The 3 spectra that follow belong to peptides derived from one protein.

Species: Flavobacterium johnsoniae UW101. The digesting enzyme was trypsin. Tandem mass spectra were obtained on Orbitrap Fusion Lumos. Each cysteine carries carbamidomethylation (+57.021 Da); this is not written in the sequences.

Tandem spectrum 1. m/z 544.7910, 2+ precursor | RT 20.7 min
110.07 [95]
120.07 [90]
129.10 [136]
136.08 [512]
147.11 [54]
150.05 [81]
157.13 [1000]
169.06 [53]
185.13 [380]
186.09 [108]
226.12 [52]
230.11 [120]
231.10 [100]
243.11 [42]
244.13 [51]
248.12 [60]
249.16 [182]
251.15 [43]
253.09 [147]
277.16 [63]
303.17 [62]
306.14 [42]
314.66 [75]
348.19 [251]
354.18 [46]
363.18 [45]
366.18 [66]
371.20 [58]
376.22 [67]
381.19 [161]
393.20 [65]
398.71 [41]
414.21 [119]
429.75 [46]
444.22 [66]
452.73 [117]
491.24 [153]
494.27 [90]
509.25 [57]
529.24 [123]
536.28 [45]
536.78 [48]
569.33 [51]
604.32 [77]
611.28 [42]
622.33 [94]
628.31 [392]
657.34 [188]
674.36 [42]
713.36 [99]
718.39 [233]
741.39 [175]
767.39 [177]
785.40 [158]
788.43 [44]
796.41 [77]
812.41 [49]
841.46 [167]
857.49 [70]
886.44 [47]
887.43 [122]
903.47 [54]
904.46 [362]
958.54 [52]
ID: AIYLHDKQT
Match confidence: 99%
Could also be: -
Marked peaks: 120.07: y1, 248.12: y2, 376.22: y3, 491.24: y4, 628.31: y5, 314.66: y5 2+, 741.39: y6, 371.20: y6 2+, 904.46: y7, 452.73: y7 2+, 185.13: b2, 348.19: b3, 713.36: b6, 841.46: b7, 230.11: y2-H2O, 231.10: y2-NH3, 611.28: y5-NH3, 306.14: y5-NH3 2+, 886.44: y7-H2O, 887.43: y7-NH3, 444.22: y7-NH3 2+, 157.13: a2, 536.28: precursor-NH3 2+, 244.13: int(DK), 249.16: int(IY-CO), 251.15: int(LH), 253.09: int(HD), 277.16: int(IY), 366.18: int(LHD), 381.19: int(HDK), 414.21: int(YLH), 494.27: int(LHDK), 509.25: int(HDKQ), 529.24: int(YLHD), 110.07: imm H, 136.08: imm Y, 536.78: precursor-NH3 2+ 13C

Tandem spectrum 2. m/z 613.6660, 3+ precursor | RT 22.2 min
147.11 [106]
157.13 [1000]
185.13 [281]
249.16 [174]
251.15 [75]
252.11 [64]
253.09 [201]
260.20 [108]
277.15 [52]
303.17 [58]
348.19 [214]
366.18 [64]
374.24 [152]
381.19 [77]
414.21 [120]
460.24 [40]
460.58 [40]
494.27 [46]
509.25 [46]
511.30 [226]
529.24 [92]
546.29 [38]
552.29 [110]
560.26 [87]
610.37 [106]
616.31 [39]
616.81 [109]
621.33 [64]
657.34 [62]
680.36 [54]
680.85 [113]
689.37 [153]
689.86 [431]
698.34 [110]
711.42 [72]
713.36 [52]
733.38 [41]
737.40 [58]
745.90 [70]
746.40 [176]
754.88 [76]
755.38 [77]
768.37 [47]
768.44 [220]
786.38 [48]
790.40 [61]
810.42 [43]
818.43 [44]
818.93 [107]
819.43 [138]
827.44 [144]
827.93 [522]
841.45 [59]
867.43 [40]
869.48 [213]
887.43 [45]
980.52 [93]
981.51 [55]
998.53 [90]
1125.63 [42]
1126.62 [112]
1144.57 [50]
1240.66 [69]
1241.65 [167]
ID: AIYLHDKQ(+0.98)TGTVHNLK
Match confidence: 99%
Could also be: -
Marked peaks: 147.11: y1, 260.20: y2, 374.24: y3, 511.30: y4, 610.37: y5, 711.42: y6, 768.44: y7, 869.48: y8, 998.53: y9, 1126.62: y10, 1241.65: y11, 621.33: y11 2+, 689.86: y12 2+, 746.40: y13 2+, 827.93: y14 2+, 552.29: y14 3+, 185.13: b2, 348.19: b3, 713.36: b6, 841.45: b7, 733.38: b13 2+, 790.40: b14 2+, 494.27: y4-NH3, 980.52: y9-H2O, 981.51: y9-NH3, 680.85: y12-H2O 2+, 737.40: y13-H2O 2+, 818.93: y14-H2O 2+, 819.43: y14-NH3 2+, 157.13: a2, 249.16: int(IY-CO), 251.15: int(LH), 252.11: int(HN), 253.09: int(HD), 277.15: int(IY), 366.18: int(LHD), 381.19: int(HDK), 414.21: int(YLH), 529.24: int(YLHD)

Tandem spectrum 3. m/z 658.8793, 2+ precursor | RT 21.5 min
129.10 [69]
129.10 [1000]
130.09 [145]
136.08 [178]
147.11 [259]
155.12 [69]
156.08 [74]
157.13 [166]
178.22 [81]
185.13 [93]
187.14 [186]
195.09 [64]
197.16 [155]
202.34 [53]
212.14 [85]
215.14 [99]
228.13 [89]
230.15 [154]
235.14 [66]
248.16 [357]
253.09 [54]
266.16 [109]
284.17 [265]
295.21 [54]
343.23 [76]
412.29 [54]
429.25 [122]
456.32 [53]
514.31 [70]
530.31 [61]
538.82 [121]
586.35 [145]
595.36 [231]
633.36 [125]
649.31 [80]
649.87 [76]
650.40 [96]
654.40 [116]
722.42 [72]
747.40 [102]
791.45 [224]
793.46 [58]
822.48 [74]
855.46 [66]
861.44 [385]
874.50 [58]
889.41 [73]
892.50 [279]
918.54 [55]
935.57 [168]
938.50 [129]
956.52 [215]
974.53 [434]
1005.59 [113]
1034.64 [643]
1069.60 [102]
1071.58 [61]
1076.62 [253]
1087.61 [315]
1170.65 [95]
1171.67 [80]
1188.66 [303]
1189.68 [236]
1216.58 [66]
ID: KTILNNGNTITK
Match confidence: 99%
Could also be: -
Marked peaks: 147.11: y1, 248.16: y2, 633.36: y6, 747.40: y7, 861.44: y8, 974.53: y9, 1087.61: y10, 1188.66: y11, 230.15: b2, 343.23: b3, 456.32: b4, 855.46: b8, 956.52: b9, 1069.60: b10, 1170.65: b11, 129.10: y1-H2O, 130.09: y1-NH3, 212.14: b2-H2O, 938.50: b9-H2O, 649.87: precursor-H2O 2+

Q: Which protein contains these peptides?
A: T9SS type A sorting domain-containing protein (Fjoh_3108, A5FF99).

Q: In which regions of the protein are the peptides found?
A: AIYLHDKQT (152-160), AIYLHDKQTGTVHNLK (152-167), KTILNNGNTITK (263-274).

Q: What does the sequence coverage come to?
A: 28 out of 278 residues (10%).